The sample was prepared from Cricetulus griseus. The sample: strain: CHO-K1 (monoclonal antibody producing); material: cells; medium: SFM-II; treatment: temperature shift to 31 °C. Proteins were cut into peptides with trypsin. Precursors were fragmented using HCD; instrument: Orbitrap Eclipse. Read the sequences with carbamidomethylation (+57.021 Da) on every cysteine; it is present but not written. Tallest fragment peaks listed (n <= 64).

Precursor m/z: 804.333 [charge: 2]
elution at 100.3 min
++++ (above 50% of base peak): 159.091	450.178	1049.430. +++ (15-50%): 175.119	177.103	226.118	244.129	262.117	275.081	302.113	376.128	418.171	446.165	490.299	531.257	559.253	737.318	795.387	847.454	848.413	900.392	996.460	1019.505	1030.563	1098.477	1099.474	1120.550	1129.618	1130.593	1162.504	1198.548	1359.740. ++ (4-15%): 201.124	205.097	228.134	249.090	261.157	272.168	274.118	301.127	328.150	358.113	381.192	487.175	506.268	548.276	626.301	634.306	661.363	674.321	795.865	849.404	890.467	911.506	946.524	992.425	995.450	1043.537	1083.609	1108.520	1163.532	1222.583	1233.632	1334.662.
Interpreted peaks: 450.18: y3 +HYM, 634.31: y5 +AI, 992.43: y8 +DQD, 1049.43: y9 +G, 1162.50: y10 +L, 446.17: b4, 559.25: b5 +L, 418.17: a4, 531.26: a5, 159.09: Imm-W
Putative peptide: GSDWLGDQDAIHYM
P(correct): 60%
Not ruled out: other [40%]